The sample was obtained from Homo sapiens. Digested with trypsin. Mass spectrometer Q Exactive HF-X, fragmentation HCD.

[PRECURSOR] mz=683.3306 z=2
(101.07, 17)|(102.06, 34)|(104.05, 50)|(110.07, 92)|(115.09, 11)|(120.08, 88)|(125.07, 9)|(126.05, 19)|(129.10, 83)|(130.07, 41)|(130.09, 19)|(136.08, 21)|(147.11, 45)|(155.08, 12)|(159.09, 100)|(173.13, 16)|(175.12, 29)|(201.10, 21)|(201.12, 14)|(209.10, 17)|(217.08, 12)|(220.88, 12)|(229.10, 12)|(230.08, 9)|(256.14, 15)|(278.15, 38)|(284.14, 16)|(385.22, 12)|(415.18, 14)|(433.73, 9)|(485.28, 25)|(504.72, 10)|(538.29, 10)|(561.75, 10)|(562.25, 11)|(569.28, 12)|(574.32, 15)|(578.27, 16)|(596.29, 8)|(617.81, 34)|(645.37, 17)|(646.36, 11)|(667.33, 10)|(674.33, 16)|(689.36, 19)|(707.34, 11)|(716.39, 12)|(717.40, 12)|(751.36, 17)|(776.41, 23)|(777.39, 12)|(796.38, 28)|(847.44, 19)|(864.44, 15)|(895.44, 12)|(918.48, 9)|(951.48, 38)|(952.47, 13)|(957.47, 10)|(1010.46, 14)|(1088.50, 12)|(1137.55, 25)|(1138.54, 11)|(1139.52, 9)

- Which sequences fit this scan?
  MPWSITEKDMK (0.99)

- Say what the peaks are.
  147.11 [y1], 278.15 [y2], 751.36 [y6], 864.44 [y7], 951.48 [y8], 1137.55 [y9], 569.28 [y9(2+)], 617.81 [y10(2+)], 229.10 [b2], 415.18 [b3], 1088.50 [b9], 129.10 [y1-H2O], 130.09 [y1-NH3], 201.10 [a2], 674.33 [precursor-H2O(2+)], 102.06 [Imm-E], 104.05 [Imm-M], 159.09 [Imm-W]
Probable co-eluting peptide: HAAKELFNEDVEEVTYR/3 at m/z 684.00, with 175.12 [y1], 209.10 [b2], 538.29 [y4], 667.33 [y5], 796.38 [y6], 1139.52 [y9]